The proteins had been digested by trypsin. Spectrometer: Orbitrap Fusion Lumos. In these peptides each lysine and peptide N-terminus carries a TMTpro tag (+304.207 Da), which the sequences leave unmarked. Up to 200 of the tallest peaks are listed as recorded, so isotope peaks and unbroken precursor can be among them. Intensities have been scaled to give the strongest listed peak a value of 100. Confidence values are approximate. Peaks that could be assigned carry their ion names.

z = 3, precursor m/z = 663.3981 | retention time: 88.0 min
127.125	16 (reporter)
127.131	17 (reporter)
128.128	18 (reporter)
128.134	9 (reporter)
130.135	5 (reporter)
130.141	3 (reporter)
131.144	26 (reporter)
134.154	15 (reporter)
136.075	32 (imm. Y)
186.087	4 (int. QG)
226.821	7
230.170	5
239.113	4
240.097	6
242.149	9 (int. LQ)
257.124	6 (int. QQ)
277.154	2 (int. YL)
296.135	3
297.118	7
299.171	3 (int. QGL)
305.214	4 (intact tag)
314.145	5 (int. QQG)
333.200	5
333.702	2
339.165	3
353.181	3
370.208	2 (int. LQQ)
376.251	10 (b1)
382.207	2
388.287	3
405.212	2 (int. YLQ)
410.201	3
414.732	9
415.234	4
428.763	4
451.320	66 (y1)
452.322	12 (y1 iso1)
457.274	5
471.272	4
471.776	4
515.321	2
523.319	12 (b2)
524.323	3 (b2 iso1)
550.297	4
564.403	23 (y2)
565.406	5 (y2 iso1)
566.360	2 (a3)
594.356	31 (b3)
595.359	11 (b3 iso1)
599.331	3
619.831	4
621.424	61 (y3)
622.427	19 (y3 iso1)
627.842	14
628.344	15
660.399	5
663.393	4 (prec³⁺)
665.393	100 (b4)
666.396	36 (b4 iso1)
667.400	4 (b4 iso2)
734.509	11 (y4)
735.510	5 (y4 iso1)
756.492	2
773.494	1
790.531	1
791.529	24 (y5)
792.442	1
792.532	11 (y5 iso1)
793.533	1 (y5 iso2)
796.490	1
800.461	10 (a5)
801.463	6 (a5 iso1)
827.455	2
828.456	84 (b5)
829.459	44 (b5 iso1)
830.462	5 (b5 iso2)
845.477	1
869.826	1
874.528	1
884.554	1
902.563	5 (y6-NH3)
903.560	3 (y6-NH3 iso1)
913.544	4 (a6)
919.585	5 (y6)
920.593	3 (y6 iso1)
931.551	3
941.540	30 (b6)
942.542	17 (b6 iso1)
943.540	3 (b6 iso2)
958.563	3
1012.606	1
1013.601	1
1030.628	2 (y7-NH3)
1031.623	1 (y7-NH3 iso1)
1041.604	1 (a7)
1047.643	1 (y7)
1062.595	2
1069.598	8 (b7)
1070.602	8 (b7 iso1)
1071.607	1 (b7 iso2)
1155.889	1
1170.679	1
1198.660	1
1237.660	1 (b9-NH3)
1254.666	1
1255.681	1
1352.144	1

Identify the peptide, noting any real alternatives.
AFAAYLQQGLGLK (0.99)
Further peaks fit a co-eluting peptide: VQGALTGMMMTLK/3 at m/z 663.71, with 660.399 (b4), 796.490 (y4), 874.528 (b6), 931.551 (b7), 1062.595 (b8)